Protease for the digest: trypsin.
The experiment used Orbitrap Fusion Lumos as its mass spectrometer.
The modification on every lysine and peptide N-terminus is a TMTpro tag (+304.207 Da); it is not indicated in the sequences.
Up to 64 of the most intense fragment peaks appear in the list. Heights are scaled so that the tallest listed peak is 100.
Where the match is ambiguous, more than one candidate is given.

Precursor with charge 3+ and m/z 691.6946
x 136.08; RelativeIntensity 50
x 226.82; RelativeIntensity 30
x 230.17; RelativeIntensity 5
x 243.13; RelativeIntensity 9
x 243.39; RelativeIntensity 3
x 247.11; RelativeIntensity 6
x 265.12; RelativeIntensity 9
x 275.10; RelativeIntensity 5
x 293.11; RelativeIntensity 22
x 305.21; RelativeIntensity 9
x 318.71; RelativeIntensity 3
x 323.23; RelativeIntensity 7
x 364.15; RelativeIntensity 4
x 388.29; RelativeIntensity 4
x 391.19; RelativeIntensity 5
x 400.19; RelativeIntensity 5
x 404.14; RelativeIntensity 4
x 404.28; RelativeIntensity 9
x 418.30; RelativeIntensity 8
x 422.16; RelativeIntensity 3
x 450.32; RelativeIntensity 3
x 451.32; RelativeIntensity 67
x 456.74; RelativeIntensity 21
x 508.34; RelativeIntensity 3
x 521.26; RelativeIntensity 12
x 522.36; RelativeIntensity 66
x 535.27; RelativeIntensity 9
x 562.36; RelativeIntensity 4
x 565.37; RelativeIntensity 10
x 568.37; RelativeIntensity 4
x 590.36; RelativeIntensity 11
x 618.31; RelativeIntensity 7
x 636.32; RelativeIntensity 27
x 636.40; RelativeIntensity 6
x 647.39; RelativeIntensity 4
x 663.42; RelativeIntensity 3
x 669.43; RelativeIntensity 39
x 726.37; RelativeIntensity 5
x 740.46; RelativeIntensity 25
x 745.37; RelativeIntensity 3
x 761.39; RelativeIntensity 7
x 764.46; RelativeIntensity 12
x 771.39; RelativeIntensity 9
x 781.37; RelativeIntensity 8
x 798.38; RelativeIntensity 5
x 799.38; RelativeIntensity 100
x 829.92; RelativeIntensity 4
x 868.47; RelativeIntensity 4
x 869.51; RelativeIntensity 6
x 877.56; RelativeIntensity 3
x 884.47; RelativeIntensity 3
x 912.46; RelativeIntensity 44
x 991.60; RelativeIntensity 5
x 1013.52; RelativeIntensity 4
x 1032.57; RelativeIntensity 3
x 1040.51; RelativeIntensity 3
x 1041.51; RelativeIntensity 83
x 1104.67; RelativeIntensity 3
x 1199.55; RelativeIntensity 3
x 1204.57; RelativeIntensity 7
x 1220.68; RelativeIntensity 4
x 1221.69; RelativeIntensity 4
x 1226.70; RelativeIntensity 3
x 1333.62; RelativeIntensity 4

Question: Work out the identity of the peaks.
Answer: [(136.08, "Imm-Y"), (243.13, "int LE"), (247.11, "int TY-H2O"), (265.12, "int TY"), (275.10, "int EY-H2O"), (293.11, "int EY"), (305.21, "cleaved tag"), (364.15, "int YEA"), (404.14, "int EYE-H2O"), (422.16, "int EYE"), (451.32, "y1"), (522.36, "y2"), (535.27, "b2"), (618.31, "b3-H2O"), (636.32, "b3"), (669.43, "y3"), (740.46, "y4"), (771.39, "a4"), (781.37, "b4-H2O"), (799.38, "b4"), (869.51, "y5"), (884.47, "a5"), (912.46, "b5"), (1013.52, "a6"), (1032.57, "y6"), (1041.51, "b6"), (1204.57, "b7"), (1333.62, "b8")]

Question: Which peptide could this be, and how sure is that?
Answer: {"N[Deamidated]DTYLEYEAFAK": 0.98}

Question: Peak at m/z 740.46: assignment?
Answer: The peak at m/z 740.46 is the ion y4, which here means the last 4 residues (AFAK), charge 1+.